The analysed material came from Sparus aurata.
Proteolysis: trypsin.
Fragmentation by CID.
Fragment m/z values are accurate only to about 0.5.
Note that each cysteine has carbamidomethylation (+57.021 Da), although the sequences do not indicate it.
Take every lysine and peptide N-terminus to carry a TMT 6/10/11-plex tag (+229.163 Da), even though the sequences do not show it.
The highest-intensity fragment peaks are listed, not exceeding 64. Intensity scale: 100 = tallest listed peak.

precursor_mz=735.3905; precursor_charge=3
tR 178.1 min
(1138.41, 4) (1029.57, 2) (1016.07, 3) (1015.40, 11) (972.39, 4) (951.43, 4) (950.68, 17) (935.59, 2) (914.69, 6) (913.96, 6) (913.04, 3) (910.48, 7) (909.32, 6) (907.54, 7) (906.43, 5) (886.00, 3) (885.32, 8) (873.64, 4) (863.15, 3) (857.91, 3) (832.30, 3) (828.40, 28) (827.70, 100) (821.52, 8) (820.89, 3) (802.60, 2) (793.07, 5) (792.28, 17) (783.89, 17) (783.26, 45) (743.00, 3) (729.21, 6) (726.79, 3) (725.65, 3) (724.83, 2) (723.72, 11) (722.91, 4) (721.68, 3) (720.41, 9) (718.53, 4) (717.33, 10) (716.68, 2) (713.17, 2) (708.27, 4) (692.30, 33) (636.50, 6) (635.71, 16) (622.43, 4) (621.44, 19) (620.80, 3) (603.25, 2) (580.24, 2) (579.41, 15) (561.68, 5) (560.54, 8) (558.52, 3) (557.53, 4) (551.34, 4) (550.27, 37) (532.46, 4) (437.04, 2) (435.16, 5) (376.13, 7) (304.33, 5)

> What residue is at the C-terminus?
It is arginine (R).

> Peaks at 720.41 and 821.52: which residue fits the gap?
gap=101.11; residue=threonine (T); residue mass=101.05

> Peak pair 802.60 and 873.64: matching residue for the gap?
A gap of 71.04 fits alanine (A), residue mass 71.04.

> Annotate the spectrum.
304.33 -> y2 | 550.27 -> y4 | 621.44 -> y5 | 720.41 -> y6 | 821.52 -> y7 | 802.60 -> b5 | 873.64 -> b6 | 579.41 -> b9^2 | 692.30 -> b11^2 | 827.70 -> b14^2 | 1015.40 -> b17^2 | 783.89 -> b13-H2O^2 | 551.34 -> y4 isotope | 622.43 -> y5 isotope

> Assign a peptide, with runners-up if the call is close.
- QMAEIAVNAILTVADMER [high]

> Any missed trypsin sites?
Missed cleavages: none.